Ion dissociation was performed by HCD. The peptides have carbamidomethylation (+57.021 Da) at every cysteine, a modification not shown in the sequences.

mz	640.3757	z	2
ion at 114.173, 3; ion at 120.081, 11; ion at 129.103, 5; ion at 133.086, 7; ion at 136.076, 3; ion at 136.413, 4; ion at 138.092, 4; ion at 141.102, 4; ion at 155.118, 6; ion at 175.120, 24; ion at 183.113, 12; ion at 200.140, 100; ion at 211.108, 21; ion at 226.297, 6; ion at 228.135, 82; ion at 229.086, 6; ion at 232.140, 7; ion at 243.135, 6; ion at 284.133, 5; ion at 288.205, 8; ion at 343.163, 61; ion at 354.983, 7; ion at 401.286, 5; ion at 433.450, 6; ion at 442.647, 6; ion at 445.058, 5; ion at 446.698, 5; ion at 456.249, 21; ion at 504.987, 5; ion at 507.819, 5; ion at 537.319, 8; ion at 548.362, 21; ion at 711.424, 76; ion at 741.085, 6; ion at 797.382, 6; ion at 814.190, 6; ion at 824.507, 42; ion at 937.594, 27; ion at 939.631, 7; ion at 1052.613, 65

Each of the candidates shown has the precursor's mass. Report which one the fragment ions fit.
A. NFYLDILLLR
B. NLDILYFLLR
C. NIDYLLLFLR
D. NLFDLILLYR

Option: B; peptide: NLDILYFLLR.

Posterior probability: 99%
Peak assignments: y1 = 175.120, y2 = 288.205, y3 = 401.286, y4 = 548.362, y5 = 711.424, y6 = 824.507, y7 = 937.594, y8 = 1052.613, b2 = 228.135, b3 = 343.163, b4 = 456.249, b2-NH3 = 211.108, a2 = 200.140, imm F = 120.081, imm Y = 136.076